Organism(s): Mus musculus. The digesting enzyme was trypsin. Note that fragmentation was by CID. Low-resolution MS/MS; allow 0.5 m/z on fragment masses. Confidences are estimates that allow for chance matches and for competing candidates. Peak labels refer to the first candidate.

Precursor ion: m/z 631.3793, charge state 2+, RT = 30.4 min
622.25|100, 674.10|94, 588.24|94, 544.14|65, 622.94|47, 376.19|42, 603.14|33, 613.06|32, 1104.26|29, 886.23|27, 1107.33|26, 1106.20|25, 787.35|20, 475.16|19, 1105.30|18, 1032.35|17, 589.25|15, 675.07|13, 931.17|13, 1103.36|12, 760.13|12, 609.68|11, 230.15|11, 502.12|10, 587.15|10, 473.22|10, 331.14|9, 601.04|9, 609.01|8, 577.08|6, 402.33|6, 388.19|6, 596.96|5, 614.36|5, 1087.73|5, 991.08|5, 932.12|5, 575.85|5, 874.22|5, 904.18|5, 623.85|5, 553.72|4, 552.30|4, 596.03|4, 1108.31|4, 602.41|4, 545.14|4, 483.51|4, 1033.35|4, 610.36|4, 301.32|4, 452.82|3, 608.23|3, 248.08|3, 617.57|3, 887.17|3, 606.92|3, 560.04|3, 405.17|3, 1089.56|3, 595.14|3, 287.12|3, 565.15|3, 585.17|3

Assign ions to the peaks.
331.14,b1
376.19,y1
388.19,b2
475.16,y2
502.12,b3
588.24,y3
589.25,y3 M+1
622.25,p-H2O²⁺
674.10,b5
675.07,b5 M+1
760.13,y5
787.35,b6
874.22,y6
886.23,b7
887.17,b7 M+1
931.17,y7
932.12,y7 M+1

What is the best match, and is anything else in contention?
[TMT6plex]-TGNGDIVK[TMT6plex]
Assignment confidence: 98%
Other possibilities: n/a

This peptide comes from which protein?
Diacylglycerol kinase iota (Dgki, D3YWQ0), residues 954 to 961.

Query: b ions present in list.
b1, b2, b3, b5, b6 and b7.

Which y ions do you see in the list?
y1, y2, y3, y5, y6 and y7.

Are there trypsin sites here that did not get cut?
Zero missed sites.